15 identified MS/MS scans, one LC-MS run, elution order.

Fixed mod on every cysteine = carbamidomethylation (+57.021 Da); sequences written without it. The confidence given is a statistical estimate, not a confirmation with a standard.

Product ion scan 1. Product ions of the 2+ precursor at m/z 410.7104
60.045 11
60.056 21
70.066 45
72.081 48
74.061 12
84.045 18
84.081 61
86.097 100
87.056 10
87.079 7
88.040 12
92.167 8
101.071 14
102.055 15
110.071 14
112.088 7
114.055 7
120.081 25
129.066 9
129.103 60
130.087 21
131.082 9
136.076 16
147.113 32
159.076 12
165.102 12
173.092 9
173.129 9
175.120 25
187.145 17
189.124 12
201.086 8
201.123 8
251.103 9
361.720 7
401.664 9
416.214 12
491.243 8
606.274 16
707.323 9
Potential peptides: {"LTDSAGEK": "98%"}
Bond coverage: 4 of 7; Protein match: UBX domain-containing protein 6 (Ubxn6, Q99PL6)
Identified fragments: 147.113 y1 +K; 491.243 y5; 606.274 y6 +D; 707.323 y7 +T; 129.103 y1-H2O; 130.087 y1-NH3; 187.145 a2; 60.045 imm. S; 74.061 imm. T; 84.045 imm. E-H2O; 84.081 imm. K-NH3; 86.097 imm. L/I; 88.040 imm. D; 102.055 imm. E

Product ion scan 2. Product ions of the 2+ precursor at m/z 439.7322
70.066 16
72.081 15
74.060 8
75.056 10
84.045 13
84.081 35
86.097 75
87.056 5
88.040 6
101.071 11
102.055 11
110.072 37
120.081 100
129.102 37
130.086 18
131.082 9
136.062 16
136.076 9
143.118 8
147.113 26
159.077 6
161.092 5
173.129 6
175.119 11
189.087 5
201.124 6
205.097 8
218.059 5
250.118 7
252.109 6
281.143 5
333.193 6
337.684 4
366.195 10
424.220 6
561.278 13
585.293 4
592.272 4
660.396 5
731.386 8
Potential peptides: {"FGIHNYK": "99%"}
Bond coverage: 5 of 6; Protein match: Protein kinase C epsilon type (Prkce, P16054)
Identified fragments: 147.113 y1 +K; 424.220 y3 +NY; 561.278 y4 +H; 281.143 y4++; 337.684 y5++ +I; 731.386 y6 +G; 366.195 y6++; 205.097 b2 +FG; 129.102 y1-H2O; 130.086 y1-NH3; 252.109 HN internal; 84.081 imm. K-NH3; 86.097 imm. L/I; 87.056 imm. N; 110.072 imm. H; 120.081 imm. F; 136.076 imm. Y

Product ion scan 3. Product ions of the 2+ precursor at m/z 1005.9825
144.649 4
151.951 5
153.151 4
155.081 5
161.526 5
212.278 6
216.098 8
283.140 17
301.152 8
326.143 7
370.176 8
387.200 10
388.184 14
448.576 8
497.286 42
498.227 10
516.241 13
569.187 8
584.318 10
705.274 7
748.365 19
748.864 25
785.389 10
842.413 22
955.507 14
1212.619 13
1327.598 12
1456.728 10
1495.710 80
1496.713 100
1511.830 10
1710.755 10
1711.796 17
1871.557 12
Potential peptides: {"ATQSQPADQELGSNSPPQR": "99%"}
Bond coverage: 10 of 18; Protein match: Inactive dipeptidyl peptidase 10 (Dpp10, Q6NXK7)
Identified fragments: 497.286 y4; 584.318 y5 +S; 785.389 y7 +SN; 842.413 y8 +G; 955.507 y9 +L; 1212.619 y11 +QE; 1327.598 y12 +D; 1495.710 y14 +PA; 748.365 y14++; 301.152 b3 +ATQ; 388.184 b4 +S; 516.241 b5 +Q; 155.081 b2-H2O; 283.140 b3-H2O; 370.176 b4-H2O; 498.227 b5-H2O; 216.098 QS internal; 748.864 y14++ M+1; 1496.713 y14 M+1

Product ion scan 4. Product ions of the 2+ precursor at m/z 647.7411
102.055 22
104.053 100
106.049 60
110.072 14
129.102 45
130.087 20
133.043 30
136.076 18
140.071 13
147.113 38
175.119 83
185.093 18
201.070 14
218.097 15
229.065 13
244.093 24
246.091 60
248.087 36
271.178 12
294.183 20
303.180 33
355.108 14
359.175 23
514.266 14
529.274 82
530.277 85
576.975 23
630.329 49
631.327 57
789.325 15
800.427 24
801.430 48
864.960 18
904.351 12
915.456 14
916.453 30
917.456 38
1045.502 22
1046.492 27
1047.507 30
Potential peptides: {"ETCDCDGYFK": "90%"}
Bond coverage: 5 of 9; Protein match: MAGUK p55 subfamily member 3 (Mpp3, O88910)
Identified fragments: 147.113 y1 +K; 294.183 y2 +F; 514.266 y4 +GY; 789.325 y6 +CD; 904.351 y7 +D; 129.102 y1-H2O; 130.087 y1-NH3; 102.055 a1; 133.043 imm. C(cam); 136.076 imm. Y

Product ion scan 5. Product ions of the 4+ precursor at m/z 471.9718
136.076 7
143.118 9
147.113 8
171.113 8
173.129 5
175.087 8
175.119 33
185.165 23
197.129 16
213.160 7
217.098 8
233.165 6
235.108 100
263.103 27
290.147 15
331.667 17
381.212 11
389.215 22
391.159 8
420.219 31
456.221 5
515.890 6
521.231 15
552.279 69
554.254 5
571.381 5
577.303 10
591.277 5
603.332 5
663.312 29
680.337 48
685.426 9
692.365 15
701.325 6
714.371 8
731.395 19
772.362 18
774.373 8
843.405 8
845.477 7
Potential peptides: {"(pyro)-QLVMNHMHHEDQQVR": "90%"}
Bond coverage: 5 of 14; Protein match: V-type proton ATPase subunit H (Atp6v1h, Q8BVE3)
Identified fragments: 175.119 y1 +R; 774.373 y6; 456.221 y7++ +H; 521.231 y12+++; 554.254 y13+++ +V; 197.129 a2

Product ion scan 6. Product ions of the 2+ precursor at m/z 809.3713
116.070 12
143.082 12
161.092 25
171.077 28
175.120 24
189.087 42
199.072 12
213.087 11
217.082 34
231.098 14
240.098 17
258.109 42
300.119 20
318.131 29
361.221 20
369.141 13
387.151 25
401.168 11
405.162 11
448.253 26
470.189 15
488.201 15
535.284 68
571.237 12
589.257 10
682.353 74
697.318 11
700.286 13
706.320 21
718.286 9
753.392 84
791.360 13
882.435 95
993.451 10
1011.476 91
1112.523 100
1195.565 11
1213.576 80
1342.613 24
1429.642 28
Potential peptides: {"STSETTEEAFSSSVR": "99%"}
Bond coverage: 12 of 14; Protein match: MICOS complex subunit Mic60 (Immt, Q8CAQ8)
Identified fragments: 175.120 y1 +R; 361.221 y3 +SV; 448.253 y4 +S; 535.284 y5 +S; 682.353 y6 +F; 753.392 y7 +A; 882.435 y8 +E; 1011.476 y9 +E; 1112.523 y10 +T; 1213.576 y11 +T; 1342.613 y12 +E; 1429.642 y13 +S; 189.087 b2 +ST; 405.162 b4 +SE; 1195.565 y11-H2O; 706.320 y13-H2O++; 171.077 b2-H2O; 258.109 b3-H2O; 387.151 b4-H2O; 488.201 b5-H2O; 718.286 b7-H2O; 161.092 a2; 199.072 SE-H2O internal; 213.087 ET-H2O internal; 217.082 SE internal; 231.098 ET internal; 300.119 TSE-H2O internal; 318.131 TSE internal

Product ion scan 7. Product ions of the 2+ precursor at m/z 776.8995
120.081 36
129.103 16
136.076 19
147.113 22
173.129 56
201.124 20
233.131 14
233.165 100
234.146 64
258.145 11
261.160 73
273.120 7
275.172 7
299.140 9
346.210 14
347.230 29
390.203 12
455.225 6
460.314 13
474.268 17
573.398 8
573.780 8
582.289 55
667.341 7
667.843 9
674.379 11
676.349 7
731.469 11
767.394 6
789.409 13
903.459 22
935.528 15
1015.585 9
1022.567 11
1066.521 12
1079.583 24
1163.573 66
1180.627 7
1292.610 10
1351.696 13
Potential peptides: {"FLEPYNDSIQAQK": "90%"}
Bond coverage: 10 of 12; Protein match: Sodium/potassium-transporting ATPase subunit beta-2 (Atp1b2, P14231)
Identified fragments: 147.113 y1 +K; 275.172 y2 +Q; 346.210 y3 +A; 474.268 y4 +Q; 674.379 y6 +SI; 789.409 y7 +D; 903.459 y8 +N; 1066.521 y9 +Y; 1163.573 y10 +P; 582.289 y10++; 1292.610 y11 +E; 261.160 b2 +FL; 390.203 b3 +E; 129.103 y1-H2O; 258.145 y2-NH3; 573.780 y10-NH3++; 233.165 a2; 173.129 SI-CO internal; 201.124 SI internal; 120.081 imm. F; 136.076 imm. Y

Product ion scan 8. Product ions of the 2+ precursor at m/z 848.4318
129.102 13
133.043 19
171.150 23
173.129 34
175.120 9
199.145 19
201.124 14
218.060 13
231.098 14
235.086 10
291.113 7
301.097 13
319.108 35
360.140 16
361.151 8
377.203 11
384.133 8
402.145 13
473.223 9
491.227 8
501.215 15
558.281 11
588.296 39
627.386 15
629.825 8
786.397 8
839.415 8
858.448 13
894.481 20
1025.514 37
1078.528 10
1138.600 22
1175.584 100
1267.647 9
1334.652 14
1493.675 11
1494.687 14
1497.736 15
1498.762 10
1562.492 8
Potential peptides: {"VVTEEIMTTTTITEK": "90%"}
Bond coverage: 6 of 14
Identified fragments: 377.203 y3 +TEK; 894.481 y8; 1025.514 y9 +M; 1138.600 y10 +I; 1267.647 y11 +E; 1497.736 y13 +TE; 199.145 b2 +VV; 558.281 b5 +TEE; 129.102 y1-H2O; 171.150 a2; 360.140 TEE internal; 473.223 TEEI internal
Looks chimeric with: TVCGTPGYCAPEILR (2+), giving 175.120 y1; 201.124 b2; 361.151 b3; 627.386 y5; 858.448 y7; 1175.584 y10

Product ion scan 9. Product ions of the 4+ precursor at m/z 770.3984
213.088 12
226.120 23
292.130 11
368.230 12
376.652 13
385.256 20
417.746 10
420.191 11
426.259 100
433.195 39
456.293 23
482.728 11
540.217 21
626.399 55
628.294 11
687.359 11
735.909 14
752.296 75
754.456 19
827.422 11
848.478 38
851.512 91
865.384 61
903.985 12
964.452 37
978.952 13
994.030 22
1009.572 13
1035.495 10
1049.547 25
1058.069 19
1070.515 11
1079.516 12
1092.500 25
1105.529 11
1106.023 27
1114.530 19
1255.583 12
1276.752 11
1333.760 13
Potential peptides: {"HGSGSGGPDLVQYQPQHGPGLSAPQGLAPLR": "99%"}
Bond coverage: 17 of 30; Protein match: Protein bassoon (Bsn, O88737)
Identified fragments: 385.256 y3 +PLR; 456.293 y4 +A; 626.399 y6 +GL; 754.456 y7 +Q; 851.512 y8 +P; 426.259 y8++; 1009.572 y10 +SA; 1276.752 y13 +PGL; 1333.760 y14 +G; 735.909 y15++ +H; 848.478 y17++ +PQ; 994.030 y19++ +YQ; 1058.069 y20++ +Q; 540.217 b7; 752.296 b9 +PD; 376.652 b9++; 865.384 b10 +L; 433.195 b10++; 964.452 b11 +V; 482.728 b11++; 1092.500 b12 +Q; 1255.583 b13 +Y; 628.294 b13++; 978.952 b20++; 1035.495 b21++ +L; 1114.530 b23++ +SA; 368.230 y3-NH3; 417.746 y8-NH3++; 903.985 y18-NH3++; 1049.547 y20-NH3++; 1105.529 b23-H2O++; 1106.023 b23-NH3++; 213.088 PD internal; 226.120 QP internal; 292.130 QY internal; 420.191 QYQ internal

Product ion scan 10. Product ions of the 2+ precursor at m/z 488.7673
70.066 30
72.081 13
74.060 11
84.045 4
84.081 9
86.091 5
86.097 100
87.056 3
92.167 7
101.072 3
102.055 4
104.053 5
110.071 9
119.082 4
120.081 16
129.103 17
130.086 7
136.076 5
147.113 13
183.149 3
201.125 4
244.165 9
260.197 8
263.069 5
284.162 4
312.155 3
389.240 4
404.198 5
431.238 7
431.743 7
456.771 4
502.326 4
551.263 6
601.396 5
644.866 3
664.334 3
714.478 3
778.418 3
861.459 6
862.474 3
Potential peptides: {"M(ox)DLVLELK": "90%"}
Bond coverage: 6 of 7; Protein match: Inositol 1,4,5-trisphosphate-gated calcium channel ITPR1 (Itpr1, P11881)
Identified fragments: 147.113 y1 +K; 260.197 y2 +L; 389.240 y3 +E; 502.326 y4 +L; 601.396 y5 +V; 714.478 y6 +L; 263.069 b2 +M(ox)D; 129.103 y1-H2O; 130.086 y1-NH3; 312.155 b3-CH4SO; 456.771 p-CH4SO++; 72.081 imm. V; 84.045 imm. E-H2O; 84.081 imm. K-NH3; 86.097 imm. L/I; 102.055 imm. E; 104.053 imm. M

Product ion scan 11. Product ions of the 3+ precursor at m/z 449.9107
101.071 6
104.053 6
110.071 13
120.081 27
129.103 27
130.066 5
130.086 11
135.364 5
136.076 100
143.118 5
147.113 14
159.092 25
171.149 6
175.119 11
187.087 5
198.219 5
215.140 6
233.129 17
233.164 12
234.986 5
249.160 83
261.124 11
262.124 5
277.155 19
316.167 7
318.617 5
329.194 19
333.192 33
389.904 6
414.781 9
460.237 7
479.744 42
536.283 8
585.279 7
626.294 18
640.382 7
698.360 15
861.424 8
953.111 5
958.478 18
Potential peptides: {"IYLPYLHDWK": "99%"}
Bond coverage: 7 of 9; Protein match: Tumor susceptibility gene 101 protein (Tsg101, Q61187)
Identified fragments: 147.113 y1 +K; 333.192 y2 +W; 585.279 y4 +HD; 698.360 y5 +L; 861.424 y6 +Y; 958.478 y7 +P; 479.744 y7++; 536.283 y8++ +L; 277.155 b2 +IY; 129.103 y1-H2O; 130.086 y1-NH3; 316.167 y2-NH3; 249.160 a2; 233.129 PY-CO internal; 261.124 PY internal; 626.294 PYLHD internal; 110.071 imm. H; 136.076 imm. Y; 159.092 imm. W

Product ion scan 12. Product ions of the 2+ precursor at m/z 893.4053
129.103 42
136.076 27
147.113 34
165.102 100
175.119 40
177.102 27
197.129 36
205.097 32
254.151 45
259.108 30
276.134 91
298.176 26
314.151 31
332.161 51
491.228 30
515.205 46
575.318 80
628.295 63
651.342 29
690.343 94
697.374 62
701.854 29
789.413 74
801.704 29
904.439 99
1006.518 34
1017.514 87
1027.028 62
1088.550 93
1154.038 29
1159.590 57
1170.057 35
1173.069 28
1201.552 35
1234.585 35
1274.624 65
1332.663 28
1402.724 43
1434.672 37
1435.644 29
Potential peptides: {"GFFCDAALDVDGETLR": "90%"}
Bond coverage: 11 of 15; Protein match: Intercellular adhesion molecule 5 (Icam5, Q60625)
Identified fragments: 175.119 y1 +R; 575.318 y5; 690.343 y6 +D; 789.413 y7 +V; 904.439 y8 +D; 1017.514 y9 +L; 1088.550 y10 +A; 1159.590 y11 +A; 1274.624 y12 +D; 1434.672 y13 +C; 205.097 b2 +GF; 177.102 a2

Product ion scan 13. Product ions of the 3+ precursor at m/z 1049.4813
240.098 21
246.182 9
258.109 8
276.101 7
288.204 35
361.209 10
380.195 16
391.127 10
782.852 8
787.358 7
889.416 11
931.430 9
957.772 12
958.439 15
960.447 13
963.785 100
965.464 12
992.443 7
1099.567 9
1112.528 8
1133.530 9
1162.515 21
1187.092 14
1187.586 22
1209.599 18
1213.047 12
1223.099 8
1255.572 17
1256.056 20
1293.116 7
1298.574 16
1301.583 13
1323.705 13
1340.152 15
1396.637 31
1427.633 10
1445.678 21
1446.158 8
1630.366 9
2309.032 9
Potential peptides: {"(ac)-TNPPGQSVSANTVAESHEGEFGCTLMDLR": "90%"}
Bond coverage: 9 of 28; Protein match: Plasma membrane calcium-transporting ATPase 4 (Atp2b4, Q6Q477)
Identified fragments: 288.204 y2 +LR; 965.464 y8; 1112.528 y9 +F; 1427.633 y12 +EGE; 782.852 y13++ +H; 1162.515 y21++; 1255.572 y23++ +SV; 1396.637 y26++ +PGQ; 931.430 y26+++; 963.785 y27+++ +P; 258.109 b2 +(ac)-TN; 240.098 b2-H2O; 380.195 PPGQ internal

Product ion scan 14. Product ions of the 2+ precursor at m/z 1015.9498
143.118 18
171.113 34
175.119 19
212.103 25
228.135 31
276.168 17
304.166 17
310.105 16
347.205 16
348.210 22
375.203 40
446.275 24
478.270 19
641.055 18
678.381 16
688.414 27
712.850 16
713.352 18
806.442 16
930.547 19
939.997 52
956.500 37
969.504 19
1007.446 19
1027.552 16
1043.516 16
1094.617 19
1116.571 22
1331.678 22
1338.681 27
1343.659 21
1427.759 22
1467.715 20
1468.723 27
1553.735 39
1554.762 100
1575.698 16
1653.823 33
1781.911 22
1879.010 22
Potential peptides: {"NPDEEDNTFYQSLMSLK": "90%"}
Bond coverage: 7 of 16; Protein match: Latexin (Lxn, P70202)
Identified fragments: 478.270 y4; 678.381 y6 +SL; 806.442 y7 +Q; 969.504 y8 +Y; 1116.571 y9 +F; 1331.678 y11 +NT; 212.103 b2 +NP; 310.105 b3-NH3; 1007.446 p-NH3++

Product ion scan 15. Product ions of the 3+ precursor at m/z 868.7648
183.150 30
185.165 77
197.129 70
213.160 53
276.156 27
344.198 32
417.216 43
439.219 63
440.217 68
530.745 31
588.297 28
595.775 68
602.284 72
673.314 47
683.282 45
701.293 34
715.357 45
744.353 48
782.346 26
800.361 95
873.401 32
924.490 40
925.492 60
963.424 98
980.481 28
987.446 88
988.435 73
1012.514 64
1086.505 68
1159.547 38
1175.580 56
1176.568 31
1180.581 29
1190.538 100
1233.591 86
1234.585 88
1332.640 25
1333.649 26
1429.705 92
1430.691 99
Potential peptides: {"VIPLGGDCTVYPVFVNEAAYYEK": "99%"}
Bond coverage: 13 of 22; Protein match: Aspartoacylase (Aspa, Q8R3P0)
Identified fragments: 276.156 y2 +EK; 439.219 y3 +Y; 602.284 y4 +Y; 673.314 y5 +A; 744.353 y6 +A; 873.401 y7 +E; 987.446 y8 +N; 1086.505 y9 +V; 1233.591 y10 +F; 1332.640 y11 +V; 1429.705 y12 +P; 715.357 y12++; 213.160 b2 +VI; 1012.514 b10; 1175.580 b11 +Y; 185.165 a2; 197.129 PV internal; 344.198 PVF internal; 440.217 PLGGD internal; 1234.585 y10 M+1; 1333.649 y11 M+1

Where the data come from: The sample under study is from Mus musculus. The study tests a simple gas-curtain device (NanoBlow) that keeps contaminant ions out of the mass spectrometer inlet during nanoLC-MS. A mouse brain tryptic digest was injected repeatedly at two peptide loads to follow contaminant build-up and peptide identifications over many injections. Whole mouse brain lysed in SDC, reduced/alkylated, trypsin digested, HLB-SPE cleanup; Easy-nLC 1000 with 7 cm C18-AQ column, 12 or 120 min gradients, Q Exactive positive mode, top-15 DDA HCD. Experimental condition: material: brain tryptic digest; dose: 100 ng peptide injected. Proteins were digested with trypsin. Instrument: Q Exactive (fragmentation by HCD).